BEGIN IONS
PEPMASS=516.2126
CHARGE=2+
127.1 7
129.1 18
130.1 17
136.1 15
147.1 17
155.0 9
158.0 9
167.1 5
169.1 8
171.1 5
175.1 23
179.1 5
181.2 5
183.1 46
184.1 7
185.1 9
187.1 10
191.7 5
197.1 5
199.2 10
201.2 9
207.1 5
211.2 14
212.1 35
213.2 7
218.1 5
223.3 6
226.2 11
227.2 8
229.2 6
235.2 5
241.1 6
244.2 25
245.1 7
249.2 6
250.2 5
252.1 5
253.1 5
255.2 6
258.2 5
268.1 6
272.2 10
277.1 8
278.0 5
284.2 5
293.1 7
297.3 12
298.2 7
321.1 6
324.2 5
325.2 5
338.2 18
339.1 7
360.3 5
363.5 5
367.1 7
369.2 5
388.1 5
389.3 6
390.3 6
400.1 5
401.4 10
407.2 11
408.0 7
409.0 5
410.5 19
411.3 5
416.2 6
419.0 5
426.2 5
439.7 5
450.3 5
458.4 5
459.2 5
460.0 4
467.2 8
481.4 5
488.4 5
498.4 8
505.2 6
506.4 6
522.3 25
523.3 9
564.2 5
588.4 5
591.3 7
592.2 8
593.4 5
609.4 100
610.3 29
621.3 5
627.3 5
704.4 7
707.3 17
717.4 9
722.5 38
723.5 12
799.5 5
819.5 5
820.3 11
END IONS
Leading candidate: GGPLSDS[+79.9663]YR (fairly high)
Modified residues: phosphorylation on S7; Theoretical neutral mass: 1030.4121 Da; Precursor mass error: -1.4 ppm; Bond coverage: 5 of 8
Explained peaks:
| m/z | ion |
|---|---|
| 136.1 | imm Y |
| 175.1 | y1 |
| 212.1 | b3 |
| 321.1 | y2-NH3 |
| 338.2 | y2 |
| 407.2 | y3-H3PO4 |
| 505.2 | y3 |
| 522.3 | y4-H3PO4 |
| 523.3 | y4-H3PO4 13C |
| 609.4 | y5-H3PO4 |
| 610.3 | y5-H3PO4 13C |
| 707.3 | y5 |
| 722.5 | y6-H3PO4 |
| 723.5 | y6-H3PO4 13C |
| 819.5 | y7-H3PO4 |
| 820.3 | y6 |

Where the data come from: The biological source of the sample is Mus musculus. The peptides were measured on Orbitrap Fusion Lumos. Fragment masses are of low resolution, good to about 0.5 m/z.